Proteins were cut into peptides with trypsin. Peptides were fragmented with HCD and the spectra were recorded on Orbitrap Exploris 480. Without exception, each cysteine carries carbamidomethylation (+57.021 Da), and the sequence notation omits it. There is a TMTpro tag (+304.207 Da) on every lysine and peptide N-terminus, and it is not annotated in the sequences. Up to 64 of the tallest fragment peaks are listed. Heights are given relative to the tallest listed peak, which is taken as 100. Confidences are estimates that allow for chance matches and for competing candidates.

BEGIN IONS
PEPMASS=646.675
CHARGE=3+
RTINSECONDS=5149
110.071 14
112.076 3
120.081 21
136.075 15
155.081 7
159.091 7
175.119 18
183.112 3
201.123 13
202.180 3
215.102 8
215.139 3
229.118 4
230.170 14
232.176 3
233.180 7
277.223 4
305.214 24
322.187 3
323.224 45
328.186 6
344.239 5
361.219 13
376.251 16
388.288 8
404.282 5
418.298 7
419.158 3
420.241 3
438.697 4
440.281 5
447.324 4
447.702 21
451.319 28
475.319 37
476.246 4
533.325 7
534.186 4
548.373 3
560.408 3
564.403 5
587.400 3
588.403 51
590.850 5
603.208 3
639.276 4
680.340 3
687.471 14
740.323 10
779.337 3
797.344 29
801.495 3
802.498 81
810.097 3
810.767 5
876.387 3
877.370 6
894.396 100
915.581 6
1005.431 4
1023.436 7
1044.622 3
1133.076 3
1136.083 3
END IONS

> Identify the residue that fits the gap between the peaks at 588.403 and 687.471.
With a residue mass of 99.068, valine (V) matches the gap of 99.068.

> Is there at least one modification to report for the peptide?
Yes, record dioxidation on M11.

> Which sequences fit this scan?
AVLVDLEPGTM[Dioxidation]DSVR
Confidence: good

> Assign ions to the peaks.
y1 175.119; y3 361.219; y4 476.246; y5 639.276; y6 740.323; y7 797.344; y8 894.396; y8++ 447.702; y9 1023.436; b1 376.251; b2 475.319; b3 588.403; b4 687.471; b5 802.498; b6 915.581; b7 1044.622; y7-H2O 779.337; y8-H2O 876.387; y8-NH3 877.370; y8-H2O++ 438.697; y9-H2O 1005.431; a2 447.324; a3 560.408; internal-PG 155.081; internal-DL-CO 201.123; internal-VD 215.102; internal-DL 229.118; internal-LVD 328.186; internal-PGTM[Dioxidation] 419.158; internal-PGTM[Dioxidation]D 534.186; tag ion 305.214

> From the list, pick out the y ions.
y1, y3, y4, y5, y6, y7, y8 and y9.

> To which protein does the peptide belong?
Tubulin beta-4A chain (TUBB4A, P04350), residues 63 to 77 (shared; other genes: 2).